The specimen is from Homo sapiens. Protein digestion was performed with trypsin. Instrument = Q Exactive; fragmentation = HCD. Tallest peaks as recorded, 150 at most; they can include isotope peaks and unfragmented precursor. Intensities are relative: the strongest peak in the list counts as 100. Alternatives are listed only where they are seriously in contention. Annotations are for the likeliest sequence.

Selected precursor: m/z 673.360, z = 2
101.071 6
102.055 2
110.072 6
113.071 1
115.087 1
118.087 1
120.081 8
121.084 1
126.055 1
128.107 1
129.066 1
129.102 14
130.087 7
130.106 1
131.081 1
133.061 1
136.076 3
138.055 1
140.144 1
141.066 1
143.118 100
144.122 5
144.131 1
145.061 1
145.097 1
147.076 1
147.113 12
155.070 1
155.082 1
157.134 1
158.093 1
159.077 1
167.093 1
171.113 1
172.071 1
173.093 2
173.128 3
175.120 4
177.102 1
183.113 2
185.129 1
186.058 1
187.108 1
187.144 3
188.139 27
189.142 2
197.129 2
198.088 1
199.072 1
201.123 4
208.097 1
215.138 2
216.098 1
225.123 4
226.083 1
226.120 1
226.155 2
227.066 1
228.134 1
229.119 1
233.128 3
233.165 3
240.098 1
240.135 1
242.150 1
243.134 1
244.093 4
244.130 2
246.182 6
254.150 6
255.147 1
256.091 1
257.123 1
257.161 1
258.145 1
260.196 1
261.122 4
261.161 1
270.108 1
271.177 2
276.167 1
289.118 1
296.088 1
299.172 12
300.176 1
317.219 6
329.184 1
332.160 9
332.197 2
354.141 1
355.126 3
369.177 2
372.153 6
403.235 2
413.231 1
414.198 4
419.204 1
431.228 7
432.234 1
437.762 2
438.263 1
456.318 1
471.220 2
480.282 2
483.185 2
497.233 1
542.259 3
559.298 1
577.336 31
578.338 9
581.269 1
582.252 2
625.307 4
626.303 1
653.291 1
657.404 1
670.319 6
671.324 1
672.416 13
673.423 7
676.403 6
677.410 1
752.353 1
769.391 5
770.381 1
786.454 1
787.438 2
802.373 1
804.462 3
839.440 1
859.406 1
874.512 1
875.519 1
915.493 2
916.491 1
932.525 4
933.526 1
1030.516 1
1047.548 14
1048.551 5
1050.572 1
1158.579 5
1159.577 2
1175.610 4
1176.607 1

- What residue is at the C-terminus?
  Lysine, symbol K.

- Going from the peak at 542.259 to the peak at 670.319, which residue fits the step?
  Observed difference: 128.060. Matching residue: glutamine (Q). Residue mass: 128.059.

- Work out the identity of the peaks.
  147.11 y1 +K; 246.18 y2 +V; 317.22 y3 +A; 480.28 y4 +Y; 577.34 y5 +P; 676.40 y6 +V; 804.46 y7 +Q; 932.53 y8 +Q; 1047.55 y9 +D; 1175.61 y10 +Q; 171.11 b1 +[Carbamidomethyl]-L; 299.17 b2 +Q; 414.20 b3 +D; 542.26 b4 +Q; 670.32 b5 +Q; 769.39 b6 +V; 129.10 y1-H2O; 130.09 y1-NH3; 787.44 y7-NH3; 915.49 y8-NH3; 1030.52 y9-NH3; 1158.58 y10-NH3; 653.29 b5-NH3; 752.35 b6-NH3; 143.12 a1; 271.18 a2; 197.13 internal VP; 216.10 internal QD-CO; 228.13 internal QV; 233.13 internal PY-CO; 244.09 internal QD; 257.12 internal QQ; 261.12 internal PY; 332.16 internal PYA; 372.15 internal QDQ; 431.23 internal VPYA; 471.22 internal DQQV; 101.07 immonium Q; 136.08 immonium Y; 130.11 y1-H2O isotope; 144.12 a1 isotope; 300.18 b2 isotope; 432.23 internal VPYA isotope; 578.34 y5 isotope; 671.32 b5 isotope; 677.41 y6 isotope; 916.49 y8-NH3 isotope; 933.53 y8 isotope; 1048.55 y9 isotope; 1159.58 y10-NH3 isotope; 1176.61 y10 isotope

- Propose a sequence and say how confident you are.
  [Carbamidomethyl]-LQDQQVPYAVK (90%)

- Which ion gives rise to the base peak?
  m/z 143.118 represents a1, namely the first residue (L), charge 1+, minus CO.

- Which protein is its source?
  Chitinase-3-like protein 2 (CHI3L2, Q15782), residues 319 to 329.

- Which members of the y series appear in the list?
  y1, y2, y3, y4, y5, y6, y7, y8, y9 and y10.